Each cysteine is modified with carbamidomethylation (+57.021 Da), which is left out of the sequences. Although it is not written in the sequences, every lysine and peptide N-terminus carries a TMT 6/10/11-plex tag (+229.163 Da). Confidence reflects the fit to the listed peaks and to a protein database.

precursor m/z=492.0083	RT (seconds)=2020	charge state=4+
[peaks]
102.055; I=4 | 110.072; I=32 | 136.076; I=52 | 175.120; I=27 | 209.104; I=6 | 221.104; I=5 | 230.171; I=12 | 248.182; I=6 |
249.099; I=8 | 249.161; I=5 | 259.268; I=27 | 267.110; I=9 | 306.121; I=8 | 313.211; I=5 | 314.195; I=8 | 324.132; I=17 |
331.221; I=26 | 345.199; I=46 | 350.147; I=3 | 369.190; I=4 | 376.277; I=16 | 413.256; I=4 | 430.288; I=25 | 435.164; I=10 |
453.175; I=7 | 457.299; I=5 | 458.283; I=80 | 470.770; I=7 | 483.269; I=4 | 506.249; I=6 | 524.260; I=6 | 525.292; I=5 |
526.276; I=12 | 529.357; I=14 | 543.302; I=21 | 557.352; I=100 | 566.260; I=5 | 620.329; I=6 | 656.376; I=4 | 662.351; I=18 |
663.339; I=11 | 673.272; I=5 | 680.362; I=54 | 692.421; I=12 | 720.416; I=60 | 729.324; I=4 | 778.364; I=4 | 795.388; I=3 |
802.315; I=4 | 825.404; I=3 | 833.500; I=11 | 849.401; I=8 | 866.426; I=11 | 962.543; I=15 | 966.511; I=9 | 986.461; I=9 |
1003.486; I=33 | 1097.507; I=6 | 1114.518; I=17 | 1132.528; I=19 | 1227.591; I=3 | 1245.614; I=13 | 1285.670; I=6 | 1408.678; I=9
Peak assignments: 175.120 (y(1) +R), 331.221 (y(2) +R), 543.302 (y(4) +PD), 680.362 (y(5) +H), 795.388 (y(6) +D), 866.426 (y(7) +A), 1003.486 (y(8) +H), 1132.528 (y(9) +E), 1245.614 (y(10) +I), 1408.678 (y(11) +Y), 345.199 (b(1) +D), 458.283 (b(2) +I), 557.352 (b(3) +V), 720.416 (b(4) +Y), 833.500 (b(5) +I), 962.543 (b(6) +E), 1285.670 (b(9) +HAD), 313.211 (y(2)-H2O), 314.195 (y(2)-NH3), 525.292 (y(4)-H2O), 526.276 (y(4)-NH3), 662.351 (y(5)-H2O), 663.339 (y(5)-NH3), 778.364 (y(6)-NH3), 849.401 (y(7)-NH3), 986.461 (y(8)-NH3), 1114.518 (y(9)-H2O), 430.288 (a(2)), 529.357 (a(3)), 692.421 (a(4)), 209.104 (internal HA), 249.099 (internal EH-H2O), 267.110 (internal EH), 324.132 (internal HAD), 350.147 (internal DHP), 369.190 (internal PDR), 453.175 (internal EHAD), 506.249 (internal HPDR), 102.055 (imm E), 110.072 (imm H), 136.076 (imm Y), 230.171 (cleaved tag)
Top candidate: DIVYIEHADHPDRR
How sure: high
Other candidates: none
Elemental formula: C83[13C]4H134N25[15N]O26; Precursor error: -1.3 ppm; Intensity explained: 85%; Bonds covered: 12 of 13; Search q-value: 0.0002; Protein: Isoleucine--tRNA ligase (ileS, Q45477); Species: Bacillus subtilis; Observed mass: 1964.004 Da

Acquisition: In terms of species, the sample is from Bacillus subtilis PY79. The protein sample was treated with trypsin for digestion. The peptides were measured on Orbitrap Fusion.